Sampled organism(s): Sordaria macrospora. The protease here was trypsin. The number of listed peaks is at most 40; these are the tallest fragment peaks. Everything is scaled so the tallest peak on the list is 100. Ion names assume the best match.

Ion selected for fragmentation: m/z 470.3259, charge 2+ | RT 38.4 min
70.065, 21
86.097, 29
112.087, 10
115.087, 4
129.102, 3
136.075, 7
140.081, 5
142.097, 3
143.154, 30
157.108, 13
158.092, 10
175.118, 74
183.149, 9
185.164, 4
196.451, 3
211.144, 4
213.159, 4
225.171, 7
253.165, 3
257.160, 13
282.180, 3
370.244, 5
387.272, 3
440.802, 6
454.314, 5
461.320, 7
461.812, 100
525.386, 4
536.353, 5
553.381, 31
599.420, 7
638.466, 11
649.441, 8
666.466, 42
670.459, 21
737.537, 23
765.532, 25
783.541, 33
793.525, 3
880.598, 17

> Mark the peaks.
175.12 (y1), 387.27 (y3), 599.42 (y5), 670.46 (y6), 783.54 (y7), 454.31 (b4), 553.38 (b5), 666.47 (b6), 765.53 (b7), 157.11 (y1-H2O), 158.09 (y1-NH3), 257.16 (y2-NH3), 370.24 (y3-NH3), 253.17 (b2-NH3), 536.35 (b5-NH3), 649.44 (b6-NH3), 525.39 (a5), 638.47 (a6), 737.54 (a7), 461.32 (prec-H2O++), 461.81 (prec-NH3++), 185.16 (LV-CO internal), 213.16 (LV internal), 86.10 (imm(L/I)), 112.09 (imm(R-NH3))

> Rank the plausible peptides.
{"RLALVLVR": "99%"}

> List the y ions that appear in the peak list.
y1, y3, y5, y6 and y7.

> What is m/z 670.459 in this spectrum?
For m/z 670.459, the assignment is y6: the last 6 residues (ALVLVR), charge 1+.

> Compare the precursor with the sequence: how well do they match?
The theoretical m/z is 470.3267, which gives an error of -1.8 ppm.

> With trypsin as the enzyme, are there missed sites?
Missed cleavages: 1; C-terminal to R1.